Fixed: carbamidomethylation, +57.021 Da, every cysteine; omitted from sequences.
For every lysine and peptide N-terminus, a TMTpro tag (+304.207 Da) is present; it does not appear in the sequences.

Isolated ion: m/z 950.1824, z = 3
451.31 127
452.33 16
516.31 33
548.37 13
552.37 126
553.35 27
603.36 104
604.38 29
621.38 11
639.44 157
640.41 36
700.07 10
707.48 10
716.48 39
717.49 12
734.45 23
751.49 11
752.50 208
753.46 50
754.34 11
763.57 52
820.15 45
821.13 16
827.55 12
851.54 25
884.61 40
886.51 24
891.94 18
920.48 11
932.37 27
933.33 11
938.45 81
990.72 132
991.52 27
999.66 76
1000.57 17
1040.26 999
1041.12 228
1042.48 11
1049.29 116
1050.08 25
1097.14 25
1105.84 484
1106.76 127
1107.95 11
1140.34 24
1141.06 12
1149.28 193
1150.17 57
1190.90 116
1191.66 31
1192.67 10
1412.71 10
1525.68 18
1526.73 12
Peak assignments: 451.31 -> y1+, 452.33 -> y1+ 13C, 552.37 -> y2+, 553.35 -> y2+ 13C, 603.36 -> b3-H2O+, 639.44 -> y3+, 640.41 -> y3+ 13C, 716.48 -> b4-H2O+, 717.49 -> b4-H2O+ 13C, 752.50 -> y4+, 753.46 -> y4+ 13C, 820.15 -> b12++, 851.54 -> y5+, 884.61 -> b13++, 990.72 -> b15-H2O++, 999.66 -> b15++, 1040.26 -> b16-H2O++, 1049.29 -> b16++ or y16-H2O++, 1105.84 -> b17++, 1140.34 -> b18-H2O++, 1149.28 -> b18++, 1190.90 -> b19-H2O++, 1412.71 -> b10+
What it could be:
  TSQIGESFEEILEETVISTK | very strong, 99%
Precursor mass error: +0.1 ppm
Matched intensity: 76%
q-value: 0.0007
Source protein: Alpha-internexin (INA, Q16352)
Residues: 463-482
Neutral mass: 2847.525 Da

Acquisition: Taxonomy: Homo sapiens. Sample conditions: material: retina (macular punch inferior to fovea); mixed in multiplex: post-mortem interval 12 h and 18 h, 7 donors; fraction: high pH fraction 26% acetonitrile. The proteins had been digested by trypsin. MS2 spectra: CID, acquired on Orbitrap Eclipse. Fragment m/z values are accurate only to about 0.5.